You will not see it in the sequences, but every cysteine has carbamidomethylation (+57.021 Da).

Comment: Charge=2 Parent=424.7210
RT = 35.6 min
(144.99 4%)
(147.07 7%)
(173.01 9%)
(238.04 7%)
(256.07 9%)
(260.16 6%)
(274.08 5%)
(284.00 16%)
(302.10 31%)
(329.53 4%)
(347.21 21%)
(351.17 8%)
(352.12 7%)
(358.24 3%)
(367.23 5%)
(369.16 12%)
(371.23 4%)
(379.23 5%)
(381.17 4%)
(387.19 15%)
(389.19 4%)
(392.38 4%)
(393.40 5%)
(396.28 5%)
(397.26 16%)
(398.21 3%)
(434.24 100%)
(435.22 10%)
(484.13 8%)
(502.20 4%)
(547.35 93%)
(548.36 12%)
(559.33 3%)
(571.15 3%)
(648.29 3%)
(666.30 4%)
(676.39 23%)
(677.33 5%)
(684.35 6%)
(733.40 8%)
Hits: {"N[Deamidated]GEISSIK": "firm, 99%"}
Calculated monoisotopic mass: 847.4287 Da
Matched intensity: 81%
Backbone bonds with an ion: 7 of 7
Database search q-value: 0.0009
Protein match: Phosphoglycerate kinase (pgk, Q7WZ28)
Measured neutral mass: 847.427 Da
Order not shown by the fragments: none
Labelled peaks: a2 at 144.99, y1 at 147.07, b2 at 173.01, y2 at 260.16, a3 at 274.08, b3-H2O at 284.00, b3 at 302.10, y3 at 347.21, y7 2+ at 367.23, a4 at 387.19, b4-H2O at 397.26, y4 at 434.24, y4 isotope at 435.22, b5-H2O at 484.13, b5 at 502.20, y5 at 547.35, y5 isotope at 548.36, b6-H2O at 571.15, y6 at 676.39, y6 isotope at 677.33, b7-H2O at 684.35, y7 at 733.40

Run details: The study covers Mesomycoplasma hyopneumoniae 232 and Mycoplasma feriruminatoris. Sample details: strain: 232; material: cells; medium: Hayflick medium without glucose with 0.5% sodium pyruvate; time: 48 h growth. Proteins were subjected to digestion with trypsin. Acquisition details: instrument LTQ Orbitrap Velos, fragmentation CID. Fragment masses are of low resolution, good to about 0.5 m/z.